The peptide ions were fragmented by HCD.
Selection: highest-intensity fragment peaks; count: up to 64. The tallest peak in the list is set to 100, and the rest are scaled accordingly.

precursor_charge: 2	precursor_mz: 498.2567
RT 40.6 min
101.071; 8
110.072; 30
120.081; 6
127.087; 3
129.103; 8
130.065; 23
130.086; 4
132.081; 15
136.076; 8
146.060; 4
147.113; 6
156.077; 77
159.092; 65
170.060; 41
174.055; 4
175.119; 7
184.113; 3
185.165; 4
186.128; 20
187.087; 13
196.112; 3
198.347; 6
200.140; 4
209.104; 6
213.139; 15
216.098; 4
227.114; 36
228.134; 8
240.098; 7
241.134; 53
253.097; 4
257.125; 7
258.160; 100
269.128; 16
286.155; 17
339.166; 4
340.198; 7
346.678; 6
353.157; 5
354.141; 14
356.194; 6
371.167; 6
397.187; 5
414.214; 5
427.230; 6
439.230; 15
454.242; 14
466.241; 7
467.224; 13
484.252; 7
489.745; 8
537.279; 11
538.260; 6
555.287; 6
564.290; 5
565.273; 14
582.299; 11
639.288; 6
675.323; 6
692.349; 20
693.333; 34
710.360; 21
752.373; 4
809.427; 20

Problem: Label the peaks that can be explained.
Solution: 258.160 a2+, 156.077 y1+, 159.092 imm W, 227.114 y2+, 693.333 y6-NH3+, 110.072 imm H, 710.360 y6+, 809.427 y7+, 286.155 b2+, 454.242 y4+, 565.273 y5-NH3+, 582.299 y5+, 228.134 int(VQ), 101.071 imm Q, 489.745 p-NH3++, 340.198 y3+, 257.125 int(QQ), 484.252 int(QQNI), 371.167 int(QQN), 356.194 int(VQQ), 427.230 int(QNIA), 639.288 b5-NH3+, 209.104 y2-H2O+, 397.187 b3-NH3+, 414.214 b3+, 752.373 b6-NH3+, 200.140 int(VQ-CO)

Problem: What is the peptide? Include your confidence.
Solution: WVQQNIAH
Estimated probability: 99%